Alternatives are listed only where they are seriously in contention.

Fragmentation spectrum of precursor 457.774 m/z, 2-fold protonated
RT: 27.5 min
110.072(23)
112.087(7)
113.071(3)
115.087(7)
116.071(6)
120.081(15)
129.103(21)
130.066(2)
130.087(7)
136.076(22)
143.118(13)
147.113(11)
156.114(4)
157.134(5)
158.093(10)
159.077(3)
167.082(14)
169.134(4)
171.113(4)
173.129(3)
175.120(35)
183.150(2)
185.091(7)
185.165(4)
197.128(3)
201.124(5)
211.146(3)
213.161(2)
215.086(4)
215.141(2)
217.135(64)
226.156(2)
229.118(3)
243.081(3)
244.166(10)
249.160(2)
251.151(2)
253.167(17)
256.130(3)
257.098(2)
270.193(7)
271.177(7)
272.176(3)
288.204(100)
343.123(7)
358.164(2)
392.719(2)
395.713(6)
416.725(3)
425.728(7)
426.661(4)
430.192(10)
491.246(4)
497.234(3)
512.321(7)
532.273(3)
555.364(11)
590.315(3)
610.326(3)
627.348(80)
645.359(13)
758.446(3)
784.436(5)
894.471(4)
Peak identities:
175.120	y1 +R
288.204	y2 +L
532.273	y4 +ED
645.359	y5 +I
758.446	y6 +I
270.193	b2 +RI
512.321	b4 +IE
627.348	b5 +D
158.093	y1-NH3
271.177	y2-NH3
253.167	b2-NH3
610.326	b5-NH3
201.124	internal DL-CO
229.118	internal DL
358.164	internal IED
112.087	immonium R-NH3
Putative IDs:
1) RIIEDLR (75%)
2) IRIEDIR (25%)

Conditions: The proteins underwent trypsin digestion. Peptides were fragmented with HCD.